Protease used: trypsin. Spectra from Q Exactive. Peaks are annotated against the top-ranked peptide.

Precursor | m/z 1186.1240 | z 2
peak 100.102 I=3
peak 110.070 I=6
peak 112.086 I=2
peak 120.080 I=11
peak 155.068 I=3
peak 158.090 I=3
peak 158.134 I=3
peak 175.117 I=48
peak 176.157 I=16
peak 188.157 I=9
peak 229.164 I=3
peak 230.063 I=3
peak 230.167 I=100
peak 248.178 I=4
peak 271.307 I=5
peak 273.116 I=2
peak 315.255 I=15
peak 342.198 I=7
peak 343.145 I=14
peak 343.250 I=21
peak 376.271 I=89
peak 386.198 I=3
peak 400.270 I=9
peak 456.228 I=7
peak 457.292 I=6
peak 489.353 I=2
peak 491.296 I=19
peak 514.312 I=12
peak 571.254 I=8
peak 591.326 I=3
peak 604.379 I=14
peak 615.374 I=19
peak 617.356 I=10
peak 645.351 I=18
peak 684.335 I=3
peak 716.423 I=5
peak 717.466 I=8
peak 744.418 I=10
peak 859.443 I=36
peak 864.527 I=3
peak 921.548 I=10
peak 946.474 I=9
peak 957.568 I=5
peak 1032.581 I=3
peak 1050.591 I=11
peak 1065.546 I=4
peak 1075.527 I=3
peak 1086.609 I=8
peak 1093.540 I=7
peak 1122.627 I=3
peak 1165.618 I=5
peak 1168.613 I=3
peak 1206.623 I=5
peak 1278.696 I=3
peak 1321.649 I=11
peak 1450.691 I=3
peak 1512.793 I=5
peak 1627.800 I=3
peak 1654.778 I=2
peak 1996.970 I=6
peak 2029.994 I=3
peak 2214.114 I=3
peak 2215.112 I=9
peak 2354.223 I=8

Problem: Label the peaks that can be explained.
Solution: 376.27 y1 +K(+229.16); 491.30 y2 +D; 604.38 y3 +L; 717.47 y4 +L; 864.53 y5 +F; 921.55 y6 +G; 1050.59 y7 +E; 1165.62 y8 +D; 1278.70 y9 +L; 1512.79 y11 +SF; 343.25 b1 +(+229.16)-L; 400.27 b2 +G; 457.29 b3 +G; 514.31 b4 +G; 645.35 b5 +M; 744.42 b6 +V; 859.44 b7 +D; 946.47 b8 +S; 1093.54 b9 +F; 1206.62 b10 +L; 1321.65 b11 +D; 1450.69 b12 +E; 1654.78 b14 +GF; 1032.58 y7-18; 1075.53 b9-18; 315.26 a1; 617.36 a5; 716.42 a6; 1065.55 a9; 342.20 internal LLD; 120.08 immonium F; 230.17 whole tag

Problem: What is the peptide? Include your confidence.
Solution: (+229.16)-LGGGMVDSFLDEGFLLDK(+229.16)
Est. probability: 0.99

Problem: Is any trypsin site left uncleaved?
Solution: None were missed.

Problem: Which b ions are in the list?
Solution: b1, b2, b3, b4, b5, b6, b7, b8, b9, b10, b11, b12 and b14.

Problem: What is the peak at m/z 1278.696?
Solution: Assignment for m/z 1278.696: y9, i.e. the last 9 residues (LDEGFLLDK), charge 1+.